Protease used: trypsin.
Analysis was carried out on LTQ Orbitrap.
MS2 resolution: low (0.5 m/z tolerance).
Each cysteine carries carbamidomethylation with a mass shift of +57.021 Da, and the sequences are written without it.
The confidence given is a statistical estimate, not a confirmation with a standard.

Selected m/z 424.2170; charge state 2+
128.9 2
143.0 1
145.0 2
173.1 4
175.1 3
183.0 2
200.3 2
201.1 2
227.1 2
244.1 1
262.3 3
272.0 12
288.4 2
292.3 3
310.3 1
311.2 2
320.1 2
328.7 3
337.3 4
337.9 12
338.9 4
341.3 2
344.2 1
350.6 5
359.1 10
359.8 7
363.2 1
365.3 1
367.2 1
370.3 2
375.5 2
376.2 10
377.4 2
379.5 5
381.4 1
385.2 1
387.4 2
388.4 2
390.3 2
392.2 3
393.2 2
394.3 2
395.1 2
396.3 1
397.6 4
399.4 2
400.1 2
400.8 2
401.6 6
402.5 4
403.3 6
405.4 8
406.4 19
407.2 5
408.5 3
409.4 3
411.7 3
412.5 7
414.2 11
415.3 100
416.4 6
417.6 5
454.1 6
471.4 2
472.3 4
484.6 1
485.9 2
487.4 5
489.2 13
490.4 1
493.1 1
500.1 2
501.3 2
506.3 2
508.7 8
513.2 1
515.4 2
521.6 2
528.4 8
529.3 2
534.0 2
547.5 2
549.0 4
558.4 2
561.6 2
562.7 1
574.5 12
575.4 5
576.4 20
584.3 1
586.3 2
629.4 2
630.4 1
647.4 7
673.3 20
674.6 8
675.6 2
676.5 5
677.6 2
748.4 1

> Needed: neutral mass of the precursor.
Neutral mass: 846.419 Da; formula: (m/z − 1.00728) × 2.

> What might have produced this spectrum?
AEASGASVR (firm, 99%)

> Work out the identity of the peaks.
y(1) = 175.1; y(5) = 489.2; y(6) = 576.4; y(7) = 647.4; b(3) = 272.0; b(4) = 359.1; b(7) = 574.5; b(8) = 673.3; y(4)-H2O = 414.2; y(5)-NH3 = 472.3; y(6)-H2O = 558.4; y(7)-H2O = 629.4; a(2) = 173.1; precursor-H2O++ = 415.3; b(7) iso1 = 575.4